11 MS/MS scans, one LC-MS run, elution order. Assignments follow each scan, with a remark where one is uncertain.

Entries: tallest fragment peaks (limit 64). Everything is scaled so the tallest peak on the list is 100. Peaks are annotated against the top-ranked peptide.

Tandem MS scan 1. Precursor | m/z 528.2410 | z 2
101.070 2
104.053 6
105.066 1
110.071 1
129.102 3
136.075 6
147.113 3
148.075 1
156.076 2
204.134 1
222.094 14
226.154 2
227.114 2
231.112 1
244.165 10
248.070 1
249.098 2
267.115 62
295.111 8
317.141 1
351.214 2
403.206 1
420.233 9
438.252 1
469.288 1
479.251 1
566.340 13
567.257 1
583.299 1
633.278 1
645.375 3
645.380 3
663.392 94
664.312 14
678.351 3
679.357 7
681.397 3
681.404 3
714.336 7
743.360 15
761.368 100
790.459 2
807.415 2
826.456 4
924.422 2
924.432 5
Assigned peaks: no ion series assigned
Rank 1: no confident match
Measured neutral mass: 1054.467 Da

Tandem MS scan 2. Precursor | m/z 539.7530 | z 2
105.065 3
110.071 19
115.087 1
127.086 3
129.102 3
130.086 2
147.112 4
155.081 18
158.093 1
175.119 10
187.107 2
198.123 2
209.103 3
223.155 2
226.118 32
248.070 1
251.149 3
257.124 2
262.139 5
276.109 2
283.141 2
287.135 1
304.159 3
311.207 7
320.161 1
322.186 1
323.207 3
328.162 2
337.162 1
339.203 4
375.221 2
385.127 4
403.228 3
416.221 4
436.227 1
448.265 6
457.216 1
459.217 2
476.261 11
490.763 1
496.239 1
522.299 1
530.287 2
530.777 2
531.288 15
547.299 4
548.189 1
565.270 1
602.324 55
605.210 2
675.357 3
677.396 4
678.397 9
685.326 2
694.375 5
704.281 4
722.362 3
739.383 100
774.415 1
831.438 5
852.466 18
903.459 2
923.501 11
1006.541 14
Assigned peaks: 147.112 -> y1 +K; 262.139 -> y2 +D; 375.221 -> y3 +I; 694.375 -> y6 +YGV; 831.438 -> y7 +H; 416.221 -> y7^2+; 496.239 -> y8^2+ +C[Carbamidomethyl]; 248.070 -> b2 +SC[Carbamidomethyl]; 385.127 -> b3 +H; 548.189 -> b4 +Y; 605.210 -> b5 +G; 704.281 -> b6 +V; 129.102 -> y1-18; 130.086 -> y1-17; 110.071 -> Imm-H
Rank 1: SC[Carbamidomethyl]HYGVIDK [very likely]
Modified residues: carbamidomethylation on C2 | Explained intensity: 14% | Measured neutral mass: 1077.491 Da

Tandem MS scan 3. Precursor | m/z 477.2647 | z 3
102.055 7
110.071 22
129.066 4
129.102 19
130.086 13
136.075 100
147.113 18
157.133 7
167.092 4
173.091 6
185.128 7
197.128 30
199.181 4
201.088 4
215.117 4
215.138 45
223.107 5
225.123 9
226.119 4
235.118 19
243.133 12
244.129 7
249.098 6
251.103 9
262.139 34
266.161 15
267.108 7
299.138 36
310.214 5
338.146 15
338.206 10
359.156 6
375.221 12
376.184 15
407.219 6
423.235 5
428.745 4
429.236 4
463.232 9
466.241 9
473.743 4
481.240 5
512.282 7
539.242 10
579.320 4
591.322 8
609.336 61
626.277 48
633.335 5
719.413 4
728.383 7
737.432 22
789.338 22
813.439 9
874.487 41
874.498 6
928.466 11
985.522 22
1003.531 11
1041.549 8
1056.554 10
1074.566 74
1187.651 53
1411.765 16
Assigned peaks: 147.113 -> y1 +K; 262.139 -> y2 +D; 375.221 -> y3 +I; 512.282 -> y4 +H; 609.336 -> y5 +P; 737.432 -> y6 +K; 874.487 -> y7 +H; 1003.531 -> y8 +E; 1074.566 -> y9 +A; 1187.651 -> y10 +I; 243.133 -> b2 +EL; 129.102 -> y1-18; 130.086 -> y1-17; 244.129 -> y2-18; 591.322 -> y5-18; 719.413 -> y6-18; 428.745 -> y7-18^2+; 429.236 -> y7-17^2+; 985.522 -> y8-18; 1056.554 -> y9-18; 225.123 -> b2-18; 338.206 -> b3-18; 633.335 -> b11-18^2+; 102.055 -> a1; 215.138 -> a2; 157.133 -> int IA-28; 173.091 -> int AE-28; 185.128 -> int IA; 201.088 -> int AE; 235.118 -> int PH; 249.098 -> int EH-18; 266.161 -> int HK; 267.108 -> int EH; 338.146 -> int AEH; 463.232 -> int PHID; 466.241 -> int AEHK; 110.071 -> Imm-H
Rank 1: ELIAEHKPHIDK [near certain]
Modified residues: none | Explained intensity: 62% | Measured neutral mass: 1428.772 Da

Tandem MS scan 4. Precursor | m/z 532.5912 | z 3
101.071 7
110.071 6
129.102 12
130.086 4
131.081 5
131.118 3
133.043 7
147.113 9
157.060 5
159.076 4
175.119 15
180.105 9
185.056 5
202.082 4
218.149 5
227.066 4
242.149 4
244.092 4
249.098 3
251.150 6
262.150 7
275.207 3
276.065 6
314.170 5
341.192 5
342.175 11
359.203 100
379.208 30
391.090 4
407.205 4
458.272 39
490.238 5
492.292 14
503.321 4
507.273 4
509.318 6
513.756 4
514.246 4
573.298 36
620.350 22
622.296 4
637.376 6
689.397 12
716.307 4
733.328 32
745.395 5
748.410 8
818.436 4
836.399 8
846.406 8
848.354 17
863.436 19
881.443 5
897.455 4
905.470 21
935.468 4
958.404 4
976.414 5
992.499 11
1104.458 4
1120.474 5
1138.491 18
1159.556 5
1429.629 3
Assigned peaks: 175.119 -> y1 +R; 262.150 -> y2 +S; 359.203 -> y3 +P; 180.105 -> y3^2+; 458.272 -> y4 +V; 573.298 -> y5 +D; 733.328 -> y6 +C[Carbamidomethyl]; 848.354 -> y7 +D; 976.414 -> y8 +Q; 242.149 -> b2 +IQ; 379.208 -> b3 +H; 492.292 -> b4 +L; 620.350 -> b5 +Q; 748.410 -> b6 +Q; 863.436 -> b7 +D; 1138.491 -> b9 +C[Carbamidomethyl]D; 341.192 -> y3-18; 342.175 -> y3-17; 716.307 -> y6-17; 958.404 -> y8-18; 846.406 -> b7-17; 1120.474 -> b9-18; 244.092 -> int QD; 251.150 -> int HL; 276.065 -> int DC[Carbamidomethyl]; 391.090 -> int DC[Carbamidomethyl]D; 101.071 -> Imm-Q; 110.071 -> Imm-H; 133.043 -> Imm-C(cam)
Rank 1: IQHLQQDC[Carbamidomethyl]DVPSR [near certain]
Modified residues: carbamidomethylation on C8 | Explained intensity: 69% | Measured neutral mass: 1594.752 Da

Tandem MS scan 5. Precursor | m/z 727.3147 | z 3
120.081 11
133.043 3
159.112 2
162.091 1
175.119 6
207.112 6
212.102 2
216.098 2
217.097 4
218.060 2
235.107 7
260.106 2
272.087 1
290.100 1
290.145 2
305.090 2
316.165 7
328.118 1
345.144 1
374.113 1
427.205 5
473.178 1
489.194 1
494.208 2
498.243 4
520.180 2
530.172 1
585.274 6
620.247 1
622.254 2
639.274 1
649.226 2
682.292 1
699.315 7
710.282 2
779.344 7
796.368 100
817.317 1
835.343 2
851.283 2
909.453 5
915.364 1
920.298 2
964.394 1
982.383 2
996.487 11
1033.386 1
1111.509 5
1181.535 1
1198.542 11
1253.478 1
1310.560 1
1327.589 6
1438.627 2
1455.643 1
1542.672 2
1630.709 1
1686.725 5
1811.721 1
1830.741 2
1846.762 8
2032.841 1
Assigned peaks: 175.119 -> y1 +R; 290.145 -> y2 +D; 427.205 -> y3 +H; 498.243 -> y4 +A; 585.274 -> y5 +S; 699.315 -> y6 +N; 796.368 -> y7 +P; 909.453 -> y8 +L; 996.487 -> y9 +S; 1111.509 -> y10 +D; 1198.542 -> y11 +S; 1327.589 -> y12 +E; 1455.643 -> y13 +Q; 1542.672 -> y14 +S; 1686.725 -> y16 +GS; 1846.762 -> y17 +C[Carbamidomethyl]; 2032.841 -> y19 +SV; 235.107 -> b2 +FS; 494.208 -> b4 +VC[Carbamidomethyl]; 982.383 -> b9; 682.292 -> y6-17; 779.344 -> y7-17; 1310.560 -> y12-17; 1438.627 -> y13-17; 915.364 -> y17-17^2+; 217.097 -> b2-18; 316.165 -> b3-18; 620.247 -> b6-18; 835.343 -> b8-18; 1253.478 -> b12-18; 207.112 -> a2; 212.102 -> int PN; 216.098 -> int SQ; 218.060 -> int C[Carbamidomethyl]G; 260.106 -> int VC[Carbamidomethyl]; 305.090 -> int C[Carbamidomethyl]GS; 622.254 -> int PNSAHD; 120.081 -> Imm-F; 133.043 -> Imm-C(cam)
Rank 1: FSVC[Carbamidomethyl]GSSQESDSLPNSAHDR [near certain]
Modified residues: carbamidomethylation on C4 | Explained intensity: 89% | Measured neutral mass: 2178.922 Da

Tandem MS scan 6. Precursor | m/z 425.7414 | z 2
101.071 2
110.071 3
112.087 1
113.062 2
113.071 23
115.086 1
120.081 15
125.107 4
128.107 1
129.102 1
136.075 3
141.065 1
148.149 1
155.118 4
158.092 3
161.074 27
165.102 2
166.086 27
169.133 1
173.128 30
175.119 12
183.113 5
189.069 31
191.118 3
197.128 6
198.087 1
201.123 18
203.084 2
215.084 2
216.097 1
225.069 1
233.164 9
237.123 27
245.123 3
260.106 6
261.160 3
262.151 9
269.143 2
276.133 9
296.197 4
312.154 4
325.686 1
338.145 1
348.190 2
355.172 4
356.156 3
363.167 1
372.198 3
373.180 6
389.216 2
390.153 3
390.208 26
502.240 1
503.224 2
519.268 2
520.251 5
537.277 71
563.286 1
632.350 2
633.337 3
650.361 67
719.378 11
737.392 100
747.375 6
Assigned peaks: 175.119 -> y1 +R; 262.151 -> y2 +S; 390.208 -> y3 +Q; 537.277 -> y4 +F; 269.143 -> y4^2+; 650.361 -> y5 +L; 325.686 -> y5^2+; 737.392 -> y6 +S; 201.123 -> b2 +LS; 158.092 -> y1-17; 245.123 -> y2-17; 372.198 -> y3-18; 373.180 -> y3-17; 519.268 -> y4-18; 520.251 -> y4-17; 632.350 -> y5-18; 633.337 -> y5-17; 719.378 -> y6-18; 183.113 -> b2-18; 296.197 -> b3-18; 173.128 -> a2; 198.087 -> int QS-18; 216.097 -> int QS; 233.164 -> int LF-28; 261.160 -> int LF; 276.133 -> int FQ; 348.190 -> int SLF; 363.167 -> int FQS; 389.216 -> int LFQ; 101.071 -> Imm-Q; 112.087 -> Imm-R-17; 120.081 -> Imm-F
Rank 1: LSLFQSR [near certain]
Modified residues: none | Explained intensity: 68% | Measured neutral mass: 849.468 Da

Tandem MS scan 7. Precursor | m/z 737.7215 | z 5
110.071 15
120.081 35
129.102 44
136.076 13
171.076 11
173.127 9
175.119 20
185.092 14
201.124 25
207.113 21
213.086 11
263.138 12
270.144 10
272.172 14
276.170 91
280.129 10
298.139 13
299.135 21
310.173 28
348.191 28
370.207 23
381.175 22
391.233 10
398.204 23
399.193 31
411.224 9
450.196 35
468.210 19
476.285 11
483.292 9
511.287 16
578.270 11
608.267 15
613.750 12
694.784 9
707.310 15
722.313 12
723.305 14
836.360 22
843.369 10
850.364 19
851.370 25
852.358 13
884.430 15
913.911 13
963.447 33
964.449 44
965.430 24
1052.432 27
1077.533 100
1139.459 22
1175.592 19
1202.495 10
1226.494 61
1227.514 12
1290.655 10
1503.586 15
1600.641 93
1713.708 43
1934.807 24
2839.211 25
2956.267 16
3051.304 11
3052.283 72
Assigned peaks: 175.119 -> y1 +R; 578.270 -> y4 +C[Carbamidomethyl]KD; 707.310 -> y5 +E; 836.360 -> y6 +E; 1052.432 -> y8 +SE; 1139.459 -> y9 +S; 1226.494 -> y10 +S; 613.750 -> y10^2+; 1934.807 -> y16; 3052.283 -> y26; 298.139 -> b3 +[Gln->pyro-Glu]-QSV; 399.193 -> b4 +T; 280.129 -> b3-18; 381.175 -> b4-18; 468.210 -> b5-18; 171.076 -> a2; 270.144 -> a3; 110.071 -> Imm-H; 120.081 -> Imm-F
Rank 1: [Gln->pyro-Glu]-QSVTSFPDADAFHHQVHDDDLLSSSEEEC[Carbamidomethyl]KDR [very likely]
Modified residues: cyclisation to pyroglutamate on the N-terminus and carbamidomethylation on C29 | Explained intensity: 30% | Measured neutral mass: 3683.571 Da

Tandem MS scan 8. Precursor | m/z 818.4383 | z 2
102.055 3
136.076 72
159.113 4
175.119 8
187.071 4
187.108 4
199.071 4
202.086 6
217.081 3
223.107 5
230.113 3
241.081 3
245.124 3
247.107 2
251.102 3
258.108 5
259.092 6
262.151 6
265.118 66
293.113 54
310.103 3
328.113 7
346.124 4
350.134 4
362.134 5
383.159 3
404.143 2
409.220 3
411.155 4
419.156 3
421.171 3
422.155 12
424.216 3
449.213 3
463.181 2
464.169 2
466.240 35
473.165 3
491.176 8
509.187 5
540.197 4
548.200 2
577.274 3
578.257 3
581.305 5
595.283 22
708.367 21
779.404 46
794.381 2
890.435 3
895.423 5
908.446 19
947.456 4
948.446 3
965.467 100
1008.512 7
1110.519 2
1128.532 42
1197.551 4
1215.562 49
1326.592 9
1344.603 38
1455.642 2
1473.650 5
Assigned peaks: 424.216 -> y3 +NYK; 794.381 -> y6 +NQQ; 895.423 -> y7 +T; 1008.512 -> y8 +L; 187.108 -> b2 +SV; 159.113 -> a2; 136.076 -> Imm-Y
Rank 1: SVLTQVLTNQQNYK [likely]
Measured neutral mass: 1634.862 Da

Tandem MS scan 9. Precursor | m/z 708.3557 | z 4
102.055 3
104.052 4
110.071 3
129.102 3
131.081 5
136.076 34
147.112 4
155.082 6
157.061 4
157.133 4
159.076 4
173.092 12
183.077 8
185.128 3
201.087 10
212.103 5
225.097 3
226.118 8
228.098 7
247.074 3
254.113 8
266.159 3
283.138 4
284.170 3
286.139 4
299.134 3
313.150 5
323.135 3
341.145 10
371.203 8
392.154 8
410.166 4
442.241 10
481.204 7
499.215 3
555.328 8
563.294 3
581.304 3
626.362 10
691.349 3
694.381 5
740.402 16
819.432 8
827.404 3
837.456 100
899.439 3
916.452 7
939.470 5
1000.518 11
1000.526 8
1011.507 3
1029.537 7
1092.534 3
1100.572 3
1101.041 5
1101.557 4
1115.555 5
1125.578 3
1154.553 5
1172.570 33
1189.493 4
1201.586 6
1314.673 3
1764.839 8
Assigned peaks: 147.112 -> y1 +K; 284.170 -> y2 +H; 371.203 -> y3 +S; 442.241 -> y4 +A; 555.328 -> y5 +L; 626.362 -> y6 +A; 740.402 -> y7 +N; 837.456 -> y8 +P; 1000.518 -> y9 +Y; 1115.555 -> y10 +D; 1172.570 -> y11 +G; 1101.041 -> y21^2+; 201.087 -> b2 +EA; 129.102 -> y1-18; 266.159 -> y2-18; 819.432 -> y8-18; 1154.553 -> y11-18; 1092.534 -> y21-17^2+; 183.077 -> b2-18; 254.113 -> b3-18; 341.145 -> b4-18; 499.215 -> b6-18; 899.439 -> b10-18; 102.055 -> a1; 173.092 -> a2; 131.081 -> int AS-28; 157.133 -> int AL-28; 159.076 -> int AS; 185.128 -> int AL; 212.103 -> int PN; 225.097 -> int SH; 283.138 -> int PNA; 286.139 -> int IGD; 110.071 -> Imm-H; 136.076 -> Imm-Y
Rank 1: EAASSALSSLGHVYTAIGDYPNALASHK [very likely]
Modified residues: none | Explained intensity: 72% | Measured neutral mass: 2829.394 Da

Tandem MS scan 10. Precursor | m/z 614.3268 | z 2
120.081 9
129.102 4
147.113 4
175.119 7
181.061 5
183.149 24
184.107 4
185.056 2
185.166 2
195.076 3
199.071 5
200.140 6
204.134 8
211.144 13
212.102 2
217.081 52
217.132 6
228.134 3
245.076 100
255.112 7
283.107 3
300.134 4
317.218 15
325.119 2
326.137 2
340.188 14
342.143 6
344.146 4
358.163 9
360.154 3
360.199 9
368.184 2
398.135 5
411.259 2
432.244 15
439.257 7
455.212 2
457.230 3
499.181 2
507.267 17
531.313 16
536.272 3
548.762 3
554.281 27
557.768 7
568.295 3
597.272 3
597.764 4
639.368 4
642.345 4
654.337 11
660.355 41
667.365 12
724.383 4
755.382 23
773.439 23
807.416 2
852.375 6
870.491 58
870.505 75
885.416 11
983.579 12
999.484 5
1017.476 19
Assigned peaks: 147.113 -> y1 +K; 204.134 -> y2 +G; 317.218 -> y3 +L; 432.244 -> y4 +D; 531.313 -> y5 +V; 660.355 -> y6 +E; 773.439 -> y7 +I; 870.491 -> y8 +P; 983.579 -> y9 +L; 245.076 -> b2 +DE; 358.163 -> b3 +L; 455.212 -> b4 +P; 568.295 -> b5 +I; 129.102 -> y1-18; 642.345 -> y6-18; 217.081 -> a2; 183.149 -> int LP-28; 211.144 -> int LP; 326.137 -> int EVD-18; 340.188 -> int ELP; 344.146 -> int EVD; 439.257 -> int PIEV; 457.230 -> int IEVD; 554.281 -> int PIEVD; 667.365 -> int PIEVDL
Rank 1: DELPIEVDLGK [near certain]
Modified residues: none | Explained intensity: 61% | Measured neutral mass: 1226.639 Da

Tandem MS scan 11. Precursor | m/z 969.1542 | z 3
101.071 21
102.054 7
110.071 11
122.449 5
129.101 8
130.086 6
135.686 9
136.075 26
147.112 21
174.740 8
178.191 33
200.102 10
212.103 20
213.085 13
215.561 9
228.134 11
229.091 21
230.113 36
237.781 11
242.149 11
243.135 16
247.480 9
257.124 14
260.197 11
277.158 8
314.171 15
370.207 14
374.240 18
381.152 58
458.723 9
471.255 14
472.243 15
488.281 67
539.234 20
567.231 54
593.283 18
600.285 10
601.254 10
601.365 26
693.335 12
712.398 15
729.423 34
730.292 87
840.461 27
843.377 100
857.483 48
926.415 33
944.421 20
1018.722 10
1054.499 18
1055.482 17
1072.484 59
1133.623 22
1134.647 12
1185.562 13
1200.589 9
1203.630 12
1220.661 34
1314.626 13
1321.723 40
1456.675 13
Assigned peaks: 147.112 -> y1 +K; 260.197 -> y2 +L; 374.240 -> y3 +N; 488.281 -> y4 +N; 601.365 -> y5 +I; 729.423 -> y6 +Q; 857.483 -> y7 +Q; 1133.623 -> y9 +YI; 1220.661 -> y10 +S; 1321.723 -> y11 +T; 381.152 -> b3 +DQH; 567.231 -> b4 +W; 730.292 -> b5 +Y; 843.377 -> b6 +I; 944.421 -> b7 +T; 1072.484 -> b8 +Q; 1185.562 -> b9 +L; 593.283 -> b9^2+; 1314.626 -> b10 +E; 693.335 -> b11^2+ +A; 1456.675 -> b12 +A; 129.101 -> y1-18; 130.086 -> y1-17; 471.255 -> y4-17; 712.398 -> y6-17; 840.461 -> y7-17; 1203.630 -> y10-17; 926.415 -> b7-18; 1200.589 -> b20-18^2+; 539.234 -> a4; 200.102 -> int AQ; 212.103 -> int TQ-18; 228.134 -> int IN; 229.091 -> int NN; 230.113 -> int TQ; 242.149 -> int QL; 243.135 -> int LE; 257.124 -> int QQ; 314.171 -> int LEA; 370.207 -> int IQQ; 472.243 -> int TQLE; 101.071 -> Imm-Q; 102.054 -> Imm-E; 110.071 -> Imm-H; 136.075 -> Imm-Y
Rank 1: DQHWYITQLEAAQTSYIQQINNLK [near certain]
Modified residues: none | Explained intensity: 86% | Measured neutral mass: 2904.441 Da

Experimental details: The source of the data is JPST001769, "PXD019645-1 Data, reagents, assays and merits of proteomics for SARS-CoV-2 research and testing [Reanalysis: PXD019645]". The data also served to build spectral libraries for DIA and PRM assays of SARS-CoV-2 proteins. The sample was digested using trypsin. The data come from Orbitrap Fusion Lumos.